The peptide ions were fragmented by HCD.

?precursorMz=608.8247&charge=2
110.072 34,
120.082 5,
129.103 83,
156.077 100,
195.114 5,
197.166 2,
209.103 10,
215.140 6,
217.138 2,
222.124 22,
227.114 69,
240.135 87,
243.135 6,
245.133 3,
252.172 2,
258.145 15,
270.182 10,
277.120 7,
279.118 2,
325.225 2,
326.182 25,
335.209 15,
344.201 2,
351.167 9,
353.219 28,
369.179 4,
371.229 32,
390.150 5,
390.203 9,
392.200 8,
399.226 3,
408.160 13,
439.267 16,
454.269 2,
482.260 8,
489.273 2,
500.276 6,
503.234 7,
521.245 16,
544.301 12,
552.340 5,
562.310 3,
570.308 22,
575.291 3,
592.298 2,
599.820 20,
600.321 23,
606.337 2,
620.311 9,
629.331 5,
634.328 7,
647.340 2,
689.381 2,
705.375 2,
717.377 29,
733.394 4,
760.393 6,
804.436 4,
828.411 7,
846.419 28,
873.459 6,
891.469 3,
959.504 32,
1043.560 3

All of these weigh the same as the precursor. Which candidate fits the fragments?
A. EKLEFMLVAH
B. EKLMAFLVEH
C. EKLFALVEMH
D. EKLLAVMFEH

A fits best.

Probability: 99%
Peak identities: imm H (110.072); imm F (120.082); y(1) (156.077); y(2)-H2O (209.103); internal LE-CO (215.140); internal ML-CO (217.138); y(2) (227.114); b(2)-H2O (240.135); internal LE (243.135); internal ML (245.133); b(2) (258.145); internal EF (277.120); internal FM (279.118); y(3) (326.182); internal MLV (344.201); b(3)-H2O (353.219); b(3) (371.229); internal EFM-H2O (390.150); internal LEF (390.203); internal FML (392.200); internal EFM (408.160); y(4) (439.267); b(4)-H2O (482.260); b(4) (500.276); internal LEFM (521.245); y(9)++ (544.301); y(5) (570.308); p-H2O++ (599.820); p-H2O++ isotope (600.321); b(5)-H2O (629.331); b(5) (647.340); y(6) (717.377); y(7)-H2O (828.411); y(7) (846.419); b(7)-H2O (873.459); b(7) (891.469); y(8) (959.504); b(9)-H2O (1043.560)